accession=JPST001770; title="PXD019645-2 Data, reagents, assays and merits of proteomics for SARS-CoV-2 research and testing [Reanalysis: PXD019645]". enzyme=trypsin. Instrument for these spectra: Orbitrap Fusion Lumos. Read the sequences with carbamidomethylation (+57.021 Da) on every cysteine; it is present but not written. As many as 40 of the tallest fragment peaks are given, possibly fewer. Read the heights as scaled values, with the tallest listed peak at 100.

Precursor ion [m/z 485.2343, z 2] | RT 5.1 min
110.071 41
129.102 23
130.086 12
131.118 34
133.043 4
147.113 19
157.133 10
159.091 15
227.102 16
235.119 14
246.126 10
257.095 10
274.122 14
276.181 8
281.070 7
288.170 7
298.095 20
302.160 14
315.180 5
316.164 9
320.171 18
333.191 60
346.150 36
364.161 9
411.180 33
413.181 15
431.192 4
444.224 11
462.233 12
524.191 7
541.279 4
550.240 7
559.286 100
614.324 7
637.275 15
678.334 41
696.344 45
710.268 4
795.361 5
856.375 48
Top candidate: LCHPEWK, probability 99%
Modified residues: only the fixed ones | Molecular formula: C44H64N12O11S | Monoisotopic mass: 968.4538 Da | Explained intensity: 84% | Backbone bonds with an ion: 6 of 6 | Measured neutral mass: 968.454 Da
Interpreted peaks: 559.286 = y4, 333.191 = y2, 856.375 = y6, 696.344 = y5, 110.071 = H immonium, 678.334 = y5-H2O, 346.150 = internal HPE-H2O, 411.180 = b3, 129.102 = y1-H2O, 298.095 = internal CH, 147.113 = y1, 227.102 = internal PE, 413.181 = internal PEW, 159.091 = W immonium, 637.275 = b5, 274.122 = b2, 235.119 = internal HP, 130.086 = y1-NH3, 462.233 = y3, 444.224 = y3-H2O, 246.126 = a2, 364.161 = internal HPE, 316.164 = y2-NH3, 550.240 = internal HPEW, 524.191 = internal CHPE, 315.180 = y2-H2O, 541.279 = y4-H2O, 133.043 = C(cam) immonium